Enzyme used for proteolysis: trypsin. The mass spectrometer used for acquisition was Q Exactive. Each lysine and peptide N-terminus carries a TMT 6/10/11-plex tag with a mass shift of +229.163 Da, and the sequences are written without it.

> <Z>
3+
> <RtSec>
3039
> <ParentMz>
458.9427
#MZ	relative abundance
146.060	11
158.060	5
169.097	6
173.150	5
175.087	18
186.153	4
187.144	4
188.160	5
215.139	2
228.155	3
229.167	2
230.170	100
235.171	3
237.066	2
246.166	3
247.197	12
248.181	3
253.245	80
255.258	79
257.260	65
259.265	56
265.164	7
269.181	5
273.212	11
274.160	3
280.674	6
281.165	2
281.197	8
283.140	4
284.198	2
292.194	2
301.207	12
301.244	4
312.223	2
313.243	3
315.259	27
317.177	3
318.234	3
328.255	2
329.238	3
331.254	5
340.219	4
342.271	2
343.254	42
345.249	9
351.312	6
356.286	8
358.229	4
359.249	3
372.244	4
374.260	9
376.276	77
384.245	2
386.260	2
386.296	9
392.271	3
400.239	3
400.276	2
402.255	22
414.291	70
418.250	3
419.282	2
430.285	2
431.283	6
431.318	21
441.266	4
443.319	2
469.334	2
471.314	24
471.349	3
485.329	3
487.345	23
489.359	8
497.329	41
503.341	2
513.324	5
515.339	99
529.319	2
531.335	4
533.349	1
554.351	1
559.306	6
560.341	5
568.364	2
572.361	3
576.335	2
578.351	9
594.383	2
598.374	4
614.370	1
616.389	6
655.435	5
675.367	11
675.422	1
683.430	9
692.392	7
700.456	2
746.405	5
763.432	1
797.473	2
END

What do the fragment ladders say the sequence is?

Since the precursor at m/z 458.9427 has charge 3+, its neutral mass is 1373.806 Da.

Reading from the C-terminal end, the y series starts at water plus a proton (19.018):
y1 376.276: +357.258 = K(+229.16)
y? 578.351: +202.075 = a mass that would fit A + M, or C + V, or D + S
y? 692.392: +114.041 = N
y? 763.432: +71.040 = A
What is left from the last y ion to MH+: 611.38 = a gap (residues unknown)

b series, N-terminal end first, starting from the mass of a proton (1.007):
b1 343.254: +342.247 = L/I with the terminal +229.16
b2 414.291: +71.037 = A
b3 515.339: +101.048 = T
b5 683.430: +168.091 = a mass that would fit A + P
b6 797.473: +114.043 = N
End of the b ladder to MH+ - H2O: 559.33 = a gap (residues unknown)

Between the cleavages of b 515.339 and y 763.432, by the precursor mass: 97.05 = P

Sequence with mass gaps: LATPAN<202.075>K. Each L may be isoleucine.

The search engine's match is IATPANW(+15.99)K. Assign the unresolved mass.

Gap 202.075 -> W(+15.99) (202.074)
Total: 1373.807 Da calculated, 1373.806 Da from the precursor.

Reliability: 90%
Matched peaks: {"intact tag": 230.17, "y2-NH3²⁺": 281.17, "internal-PAN": 283.14, "a1": 315.26, "b1": 343.25, "y1-NH3": 359.25, "y1": 376.28, "a2": 386.30, "b2": 414.29, "a3": 487.35, "b3-H2O": 497.33, "b3": 515.34, "y2-H2O": 560.34, "y2": 578.35, "b4-H2O": 594.38, "a5": 655.44, "y3-NH3": 675.37, "b5": 683.43, "y3": 692.39, "y4-NH3": 746.41, "y4": 763.43, "b6": 797.47}